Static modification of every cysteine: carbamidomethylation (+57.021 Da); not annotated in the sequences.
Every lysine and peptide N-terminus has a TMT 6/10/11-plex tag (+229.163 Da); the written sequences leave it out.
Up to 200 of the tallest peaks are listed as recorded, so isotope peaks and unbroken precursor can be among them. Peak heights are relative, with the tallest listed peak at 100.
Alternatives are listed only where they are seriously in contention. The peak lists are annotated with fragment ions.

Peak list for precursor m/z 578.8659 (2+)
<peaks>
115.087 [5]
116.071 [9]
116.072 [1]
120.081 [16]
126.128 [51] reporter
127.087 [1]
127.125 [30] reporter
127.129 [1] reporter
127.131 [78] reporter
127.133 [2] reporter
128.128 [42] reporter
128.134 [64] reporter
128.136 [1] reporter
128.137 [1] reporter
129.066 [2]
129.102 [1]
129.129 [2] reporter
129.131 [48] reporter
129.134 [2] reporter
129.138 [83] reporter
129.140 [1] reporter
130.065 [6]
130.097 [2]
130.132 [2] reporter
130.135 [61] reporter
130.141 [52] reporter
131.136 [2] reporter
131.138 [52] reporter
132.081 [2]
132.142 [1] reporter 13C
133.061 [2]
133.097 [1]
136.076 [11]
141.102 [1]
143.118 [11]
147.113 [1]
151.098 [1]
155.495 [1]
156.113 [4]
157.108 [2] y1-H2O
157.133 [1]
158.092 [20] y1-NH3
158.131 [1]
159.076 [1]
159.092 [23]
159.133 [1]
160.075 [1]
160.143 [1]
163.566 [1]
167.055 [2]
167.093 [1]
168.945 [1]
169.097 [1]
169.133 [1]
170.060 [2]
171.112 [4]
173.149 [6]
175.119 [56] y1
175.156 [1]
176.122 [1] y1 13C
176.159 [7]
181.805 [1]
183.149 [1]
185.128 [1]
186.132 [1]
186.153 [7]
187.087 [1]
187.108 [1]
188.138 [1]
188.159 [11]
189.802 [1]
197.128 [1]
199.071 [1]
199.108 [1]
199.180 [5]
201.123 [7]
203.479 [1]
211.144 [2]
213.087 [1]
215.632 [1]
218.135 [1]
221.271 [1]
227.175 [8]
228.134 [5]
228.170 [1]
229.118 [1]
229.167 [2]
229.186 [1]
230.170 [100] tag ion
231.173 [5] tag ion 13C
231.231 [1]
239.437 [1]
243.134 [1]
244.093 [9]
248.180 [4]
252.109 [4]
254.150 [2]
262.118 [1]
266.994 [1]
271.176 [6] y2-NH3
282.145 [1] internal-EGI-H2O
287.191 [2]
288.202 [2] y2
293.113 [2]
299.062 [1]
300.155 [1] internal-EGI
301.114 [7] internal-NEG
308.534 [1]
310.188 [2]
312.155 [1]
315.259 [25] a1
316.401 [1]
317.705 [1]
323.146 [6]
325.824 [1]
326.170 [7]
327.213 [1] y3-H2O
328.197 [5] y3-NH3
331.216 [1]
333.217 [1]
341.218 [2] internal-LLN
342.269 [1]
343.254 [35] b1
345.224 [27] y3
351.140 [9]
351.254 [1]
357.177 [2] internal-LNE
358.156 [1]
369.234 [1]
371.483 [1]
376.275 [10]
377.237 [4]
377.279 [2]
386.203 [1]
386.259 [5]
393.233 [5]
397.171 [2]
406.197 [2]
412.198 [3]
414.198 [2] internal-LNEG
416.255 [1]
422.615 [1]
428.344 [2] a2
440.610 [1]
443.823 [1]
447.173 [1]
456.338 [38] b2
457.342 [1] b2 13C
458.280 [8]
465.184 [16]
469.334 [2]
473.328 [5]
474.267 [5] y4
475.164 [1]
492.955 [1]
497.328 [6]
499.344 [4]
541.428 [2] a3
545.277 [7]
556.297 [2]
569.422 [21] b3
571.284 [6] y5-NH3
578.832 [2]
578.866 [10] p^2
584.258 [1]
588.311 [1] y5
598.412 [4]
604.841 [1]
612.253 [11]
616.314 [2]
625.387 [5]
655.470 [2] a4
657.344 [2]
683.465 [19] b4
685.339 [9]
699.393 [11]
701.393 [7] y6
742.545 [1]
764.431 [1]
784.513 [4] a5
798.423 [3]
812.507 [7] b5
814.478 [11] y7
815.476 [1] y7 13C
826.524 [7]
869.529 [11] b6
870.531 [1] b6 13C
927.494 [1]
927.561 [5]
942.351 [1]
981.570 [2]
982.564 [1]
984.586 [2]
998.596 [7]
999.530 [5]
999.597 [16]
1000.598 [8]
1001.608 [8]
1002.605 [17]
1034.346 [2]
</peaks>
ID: ILLNEGIR
Probability: 99%
Elemental formula: C49[13C]4H94N13[15N]O14
Share of listed intensity explained: 68%
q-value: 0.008
Termini: one end was not made by the enzyme
Stretches of unproven order: none

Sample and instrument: The peptides come from proteins digested with trypsin. The peptide ions were fragmented by HCD; the mass spectrometer was Q Exactive.